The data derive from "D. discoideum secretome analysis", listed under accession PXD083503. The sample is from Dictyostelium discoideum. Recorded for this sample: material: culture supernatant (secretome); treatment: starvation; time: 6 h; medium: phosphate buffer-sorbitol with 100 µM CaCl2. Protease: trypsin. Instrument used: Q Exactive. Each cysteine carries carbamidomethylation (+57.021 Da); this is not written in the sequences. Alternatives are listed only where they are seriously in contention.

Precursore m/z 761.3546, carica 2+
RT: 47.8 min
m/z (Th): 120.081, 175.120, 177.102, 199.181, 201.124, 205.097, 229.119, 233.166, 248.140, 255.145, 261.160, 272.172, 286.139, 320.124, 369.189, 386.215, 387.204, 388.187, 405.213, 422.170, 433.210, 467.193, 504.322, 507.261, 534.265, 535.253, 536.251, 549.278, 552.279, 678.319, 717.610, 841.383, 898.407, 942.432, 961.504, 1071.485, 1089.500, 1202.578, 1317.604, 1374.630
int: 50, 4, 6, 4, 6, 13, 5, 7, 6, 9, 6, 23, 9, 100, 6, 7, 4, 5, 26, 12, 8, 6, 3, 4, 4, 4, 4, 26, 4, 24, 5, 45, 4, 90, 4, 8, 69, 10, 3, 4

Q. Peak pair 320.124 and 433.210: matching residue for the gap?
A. With a residue mass of 113.084, leucine or isoleucine (L/I) matches the gap of 113.086.

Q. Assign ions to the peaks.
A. y_1 +R (175.12), y_2 +P (272.17), y_3 +N (386.22), y_4 +Y (549.28), y_5 +E (678.32), y_6 +Y (841.38), y_7 +T (942.43), y_8 +F (1089.50), y_9 +L (1202.58), y_10 +D (1317.60), y_11 +G (1374.63), b_2 +FG (205.10), b_3 +D (320.12), b_4 +L (433.21), y_2-17 (255.15), y_3-17 (369.19), y_8-18 (1071.49), y_8-18^2+ (536.25), a_2 (177.10), a_4 (405.21), int. DL-28 (201.12), int. DL (229.12), int. LF-28 (233.17), int. LF (261.16), int. GDL (286.14), imm. F (120.08)

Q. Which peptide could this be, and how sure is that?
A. FGDLFTYEYNPR, confident

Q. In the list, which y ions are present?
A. y1, y2, y3, y4, y5, y6, y7, y8, y9, y10 and y11.

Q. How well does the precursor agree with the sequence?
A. The computed m/z is 761.3541; the error is therefore +0.7 ppm.

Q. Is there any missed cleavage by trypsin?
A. No site was missed.